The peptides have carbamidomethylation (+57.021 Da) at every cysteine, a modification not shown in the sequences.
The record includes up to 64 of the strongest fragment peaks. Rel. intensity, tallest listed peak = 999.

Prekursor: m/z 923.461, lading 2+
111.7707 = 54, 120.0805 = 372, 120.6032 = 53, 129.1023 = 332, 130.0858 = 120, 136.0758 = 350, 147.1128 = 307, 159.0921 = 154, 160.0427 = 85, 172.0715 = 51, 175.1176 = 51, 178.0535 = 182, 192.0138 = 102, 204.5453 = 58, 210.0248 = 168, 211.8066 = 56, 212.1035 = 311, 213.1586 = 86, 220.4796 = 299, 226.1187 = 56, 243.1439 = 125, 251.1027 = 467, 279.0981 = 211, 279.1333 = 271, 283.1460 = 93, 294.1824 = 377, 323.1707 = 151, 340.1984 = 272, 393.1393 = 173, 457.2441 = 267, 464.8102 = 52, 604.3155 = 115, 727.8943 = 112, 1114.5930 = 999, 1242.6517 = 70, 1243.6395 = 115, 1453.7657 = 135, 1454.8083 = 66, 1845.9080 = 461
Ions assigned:
| m/z | ion |
|---|---|
| 147.11 | y1+ |
| 294.18 | y2+ |
| 457.24 | y3+ |
| 604.32 | y4+ |
| 1114.59 | y9+ |
| 1453.77 | y12+ |
| 279.10 | b2+ |
| 393.14 | b3+ |
| 129.10 | y1-H2O+ |
| 130.09 | y1-NH3+ |
| 251.10 | a2+ |
| 1845.91 | p+ |
| 212.10 | NP internal |
| 213.16 | VL internal |
| 243.14 | NK internal |
| 340.20 | PNK internal |
| 120.08 | imm F |
| 136.08 | imm Y |
Candidate: DYNPNKPSNVLFYFK
Est. probability: 0.99
Elemental formula: C88H124N20O24
Matched intensity: 70%
Backbone bonds with an ion: 7 of 14
Residues the ladder does not order: D1-Y2, P4-K6, P7-L11

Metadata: Proteolysis was carried out with trypsin. Measurements were performed with Orbitrap Fusion as the instrument. The peak lists were processed by MaxQuant, which moves fragments of known charge to their 1+ m/z.